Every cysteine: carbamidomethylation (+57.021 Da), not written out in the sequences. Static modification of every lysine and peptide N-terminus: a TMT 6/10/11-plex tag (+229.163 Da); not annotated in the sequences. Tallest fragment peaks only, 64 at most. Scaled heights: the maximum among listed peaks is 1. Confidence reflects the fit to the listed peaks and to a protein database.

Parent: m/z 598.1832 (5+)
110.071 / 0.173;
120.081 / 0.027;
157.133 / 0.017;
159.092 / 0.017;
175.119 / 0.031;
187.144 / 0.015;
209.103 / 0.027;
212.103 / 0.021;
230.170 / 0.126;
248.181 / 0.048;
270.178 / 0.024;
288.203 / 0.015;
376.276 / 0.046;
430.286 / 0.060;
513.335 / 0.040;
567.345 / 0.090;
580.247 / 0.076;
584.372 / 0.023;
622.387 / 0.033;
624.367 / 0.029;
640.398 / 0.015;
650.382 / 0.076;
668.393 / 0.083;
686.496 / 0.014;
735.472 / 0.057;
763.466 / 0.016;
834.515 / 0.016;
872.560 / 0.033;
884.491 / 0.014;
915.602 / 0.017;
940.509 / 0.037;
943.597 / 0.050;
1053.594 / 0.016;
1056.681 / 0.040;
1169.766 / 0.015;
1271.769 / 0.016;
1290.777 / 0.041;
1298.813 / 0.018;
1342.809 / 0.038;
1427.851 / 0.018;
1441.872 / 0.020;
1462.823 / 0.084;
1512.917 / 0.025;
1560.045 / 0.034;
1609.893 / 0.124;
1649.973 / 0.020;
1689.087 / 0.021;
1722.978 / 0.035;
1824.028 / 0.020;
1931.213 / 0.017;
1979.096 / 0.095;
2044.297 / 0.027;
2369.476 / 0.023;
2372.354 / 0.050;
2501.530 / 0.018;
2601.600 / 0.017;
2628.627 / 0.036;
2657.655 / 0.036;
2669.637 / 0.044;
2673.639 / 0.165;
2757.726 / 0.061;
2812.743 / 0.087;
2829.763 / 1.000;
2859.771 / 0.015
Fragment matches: 230.170 tag ion; 376.276 y_1; 686.496 b_2; 915.602 a_4; 943.597 b_4; 1056.681 b_5; 1169.766 b_6; 1298.813 b_7; 1427.851 b_8; 1560.045 y_7; 1689.087 y_8; 1931.213 y_10; 2044.297 y_11
Putative peptide: VKQELLEEVKKELQK, probability 90%
Chemical formula: C122[13C]20H245N26[15N]5O36
Precursor mass error: -0.7 ppm
Cleavages seen: 7 of 14
Protein's organism: Homo sapiens
Stretches of unproven order: V1-K2, Q3-E4, V9-Q14

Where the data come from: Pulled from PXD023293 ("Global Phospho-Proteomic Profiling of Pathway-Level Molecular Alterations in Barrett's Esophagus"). Sample organism: Homo sapiens. The proteins were cleaved with trypsin. Instrument | Q Exactive HF-X. Fragment peaks have been charge-reduced to 1+ wherever their charge could be determined.